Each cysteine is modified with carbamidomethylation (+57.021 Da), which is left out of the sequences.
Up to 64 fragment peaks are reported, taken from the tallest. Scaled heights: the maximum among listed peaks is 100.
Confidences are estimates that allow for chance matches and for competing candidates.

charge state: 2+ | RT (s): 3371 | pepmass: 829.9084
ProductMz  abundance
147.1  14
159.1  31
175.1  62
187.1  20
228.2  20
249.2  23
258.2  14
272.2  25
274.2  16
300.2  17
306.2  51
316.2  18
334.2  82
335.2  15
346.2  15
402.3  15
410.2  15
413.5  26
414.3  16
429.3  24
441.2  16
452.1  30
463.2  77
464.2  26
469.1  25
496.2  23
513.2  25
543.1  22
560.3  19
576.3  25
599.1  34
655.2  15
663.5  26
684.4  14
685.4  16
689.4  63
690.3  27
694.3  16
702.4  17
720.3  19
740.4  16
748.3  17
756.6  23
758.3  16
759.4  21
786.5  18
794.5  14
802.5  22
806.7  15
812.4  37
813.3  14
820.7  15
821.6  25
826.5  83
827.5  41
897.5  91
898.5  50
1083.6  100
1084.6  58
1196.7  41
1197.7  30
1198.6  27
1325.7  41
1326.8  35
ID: FWELWAHGNELTR (high, 99%)
Calculated monoisotopic mass: 1657.8001 Da | Error: +1.3 ppm | Matched intensity: 59% | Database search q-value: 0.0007 | Source protein: Uncharacterized protein (Tb03.25B21.30, Q57XK5) | Protein positions: 1106-1118 | Taxon: Trypanosoma brucei | Neutral mass: 1657.802 Da | Order not shown by the fragments: G8-T12
What each peak is:
175.1 → y1
689.4 → y6
826.5 → y7
897.5 → y8
1083.6 → y9
1196.7 → y10
599.1 → y10++
1325.7 → y11
663.5 → y11++
756.6 → y12++
334.2 → b2
463.2 → b3
576.3 → b4
258.2 → y2-H2O
316.2 → b2-H2O
306.2 → a2
159.1 → imm(W)
464.2 → b3 13C
690.3 → y6 13C
827.5 → y7 13C
898.5 → y8 13C
1084.6 → y9 13C
1197.7 → y10 13C
1326.8 → y11 13C

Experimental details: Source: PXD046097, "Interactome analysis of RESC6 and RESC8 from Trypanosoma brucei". The origin of the sample is Trypanosoma brucei. Experimental condition: strain: procyclic form 29-13; material: mitochondrial extract; extract: streptavidin pulldown of biotinylated proteins; genotype: RESC6-TurboID, RESC14 RNAi. Proteolytic enzyme: trypsin. These are HCD spectra acquired on Orbitrap Fusion Lumos. Fragment tolerance: 0.5 m/z.